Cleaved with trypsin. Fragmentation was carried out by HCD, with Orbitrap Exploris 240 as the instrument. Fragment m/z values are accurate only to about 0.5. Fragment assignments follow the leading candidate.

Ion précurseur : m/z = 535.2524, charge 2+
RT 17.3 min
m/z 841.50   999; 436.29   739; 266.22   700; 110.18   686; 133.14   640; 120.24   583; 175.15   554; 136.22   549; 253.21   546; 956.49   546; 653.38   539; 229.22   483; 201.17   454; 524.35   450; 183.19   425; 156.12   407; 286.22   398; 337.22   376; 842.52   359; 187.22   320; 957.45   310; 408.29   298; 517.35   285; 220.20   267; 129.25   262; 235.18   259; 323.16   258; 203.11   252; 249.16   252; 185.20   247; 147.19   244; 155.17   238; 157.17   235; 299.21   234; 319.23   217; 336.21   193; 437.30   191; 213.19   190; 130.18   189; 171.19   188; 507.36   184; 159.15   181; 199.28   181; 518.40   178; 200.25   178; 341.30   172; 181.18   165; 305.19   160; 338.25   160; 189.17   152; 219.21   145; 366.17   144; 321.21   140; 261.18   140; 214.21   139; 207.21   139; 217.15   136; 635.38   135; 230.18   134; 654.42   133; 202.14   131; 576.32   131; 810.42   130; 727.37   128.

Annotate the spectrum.
y1+ at 175.15 | y2+ at 338.25 | y3+ at 437.30 | y4+ at 524.35 | y5+ at 653.38 | y7+ at 841.50 | y8+ at 956.49 | b2+ at 229.22 | b3+ at 286.22 | y2-NH3+ at 321.21 | y4-NH3+ at 507.36 | y5-H2O+ at 635.38 | a2+ at 201.17 | imm(Y) at 136.22 | y5+ M+1 at 654.42 | y7+ M+1 at 842.52 | y8+ M+1 at 957.45

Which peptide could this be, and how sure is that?
LDGMESVYR
Reliability: 0.99
Lower-ranked matches: none

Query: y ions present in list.
y1, y2, y3, y4, y5, y7 and y8.

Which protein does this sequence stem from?
Laminin subunit beta-2 (LOC726736, A0A7M7H5U2), residues 1754 to 1762.